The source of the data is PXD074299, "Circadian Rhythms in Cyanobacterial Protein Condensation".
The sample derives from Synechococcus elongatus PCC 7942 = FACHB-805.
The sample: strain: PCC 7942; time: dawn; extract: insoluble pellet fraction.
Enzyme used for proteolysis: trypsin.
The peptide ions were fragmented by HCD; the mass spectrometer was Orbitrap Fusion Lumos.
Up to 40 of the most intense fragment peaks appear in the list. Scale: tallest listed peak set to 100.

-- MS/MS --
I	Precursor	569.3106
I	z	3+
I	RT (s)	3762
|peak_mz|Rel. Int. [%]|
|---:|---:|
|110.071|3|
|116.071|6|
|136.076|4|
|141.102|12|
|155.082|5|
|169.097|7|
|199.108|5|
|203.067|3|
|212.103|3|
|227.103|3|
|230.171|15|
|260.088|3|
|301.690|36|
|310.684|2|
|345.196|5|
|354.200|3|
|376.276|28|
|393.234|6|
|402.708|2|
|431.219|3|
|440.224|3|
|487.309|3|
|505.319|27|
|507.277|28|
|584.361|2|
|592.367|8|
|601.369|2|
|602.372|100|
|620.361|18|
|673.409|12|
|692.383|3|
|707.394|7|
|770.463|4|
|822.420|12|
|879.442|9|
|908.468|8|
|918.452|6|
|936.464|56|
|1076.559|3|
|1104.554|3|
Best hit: (+229.16)-YNISN(+0.98)GGPAPEK(+229.16) [almost certain]
Modifications: a TMT 6/10/11-plex tag on the N-terminus, deamidation on N5 and a TMT 6/10/11-plex tag on K12
Molecular formula: C70[13C]8H122N16[15N]2O24
Theoretical neutral mass: 1704.9088 Da
Precursor error: +0.7 ppm
Bond coverage: 11 of 11
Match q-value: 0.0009
Protein match: phosphoglucomutase (alpha-D-glucose-1,6-bisphosphate-dependent) (Synpcc7942_0156, Q31RY1)
Species: Synechococcus elongatus
Observed mass: 1704.910 Da
Residues the ladder does not order: none
Matched peaks: y1+ at 376.276, y2+ at 505.319, y3+ at 602.372, y3++ at 301.690, y4+ at 673.409, y5+ at 770.463, b1+ at 393.234, b2+ at 507.277, b3+ at 620.361, b4+ at 707.394, b5+ at 822.420, b6+ at 879.442, b7+ at 936.464, b9+ at 1104.554, y2-H2O+ at 487.309, y3-H2O+ at 584.361, b7-H2O+ at 918.452, a3+ at 592.367, a7+ at 908.468, a9+ at 1076.559, internal-PA-CO at 141.102, internal-GP at 155.082, internal-PA at 169.097, internal-PE-CO at 199.108, internal-SN(+0.98) at 203.067, internal-GGP at 212.103, internal-PE at 227.103, internal-SN(+0.98)G at 260.088, imm Y at 136.076, tag ion at 230.171